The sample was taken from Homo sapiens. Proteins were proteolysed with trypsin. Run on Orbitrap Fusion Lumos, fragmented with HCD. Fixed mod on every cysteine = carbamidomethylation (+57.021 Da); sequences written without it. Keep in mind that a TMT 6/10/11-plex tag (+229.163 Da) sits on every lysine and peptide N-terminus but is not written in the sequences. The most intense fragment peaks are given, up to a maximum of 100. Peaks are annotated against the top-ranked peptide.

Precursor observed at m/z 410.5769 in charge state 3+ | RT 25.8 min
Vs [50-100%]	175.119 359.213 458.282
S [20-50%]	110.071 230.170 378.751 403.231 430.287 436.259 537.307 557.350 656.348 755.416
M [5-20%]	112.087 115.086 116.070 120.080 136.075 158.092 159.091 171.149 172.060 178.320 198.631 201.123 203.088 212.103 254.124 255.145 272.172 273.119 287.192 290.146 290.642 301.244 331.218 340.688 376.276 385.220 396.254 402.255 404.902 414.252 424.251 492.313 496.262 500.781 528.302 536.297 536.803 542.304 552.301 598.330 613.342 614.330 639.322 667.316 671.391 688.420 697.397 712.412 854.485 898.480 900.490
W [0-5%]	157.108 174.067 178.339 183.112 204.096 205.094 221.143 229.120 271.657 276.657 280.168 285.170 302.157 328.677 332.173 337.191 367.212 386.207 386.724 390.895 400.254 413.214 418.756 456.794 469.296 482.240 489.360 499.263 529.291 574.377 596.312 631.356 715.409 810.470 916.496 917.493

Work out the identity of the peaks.
175.119 -> y1 +R, 290.146 -> y2 +D, 403.231 -> y3 +L, 280.168 -> y4^2 +R, 337.191 -> y5^2 +N, 386.724 -> y6^2 +V, 436.259 -> y7^2 +V, 359.213 -> b1 +E, 458.282 -> b2 +V, 557.350 -> b3 +V, 671.391 -> b4 +N, 414.252 -> b5^2 +R, 528.302 -> b7^2 +LD, 157.108 -> y1-18, 158.092 -> y1-17, 273.119 -> y2-17, 385.220 -> y3-18, 386.207 -> y3-17, 542.304 -> y4-17, 271.657 -> y4-17^2, 656.348 -> y5-17, 328.677 -> y5-17^2, 755.416 -> y6-17, 854.485 -> y7-17, 810.470 -> b5-17, 331.218 -> a1, 430.287 -> a2, 404.902 -> prec-17^3, 201.123 -> internal LD-28, 229.120 -> internal LD, 499.263 -> internal NRLD, 112.087 -> immonium R-17, 230.170 -> whole tag

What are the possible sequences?
EVVNRLDR
Estimated confidence: 99%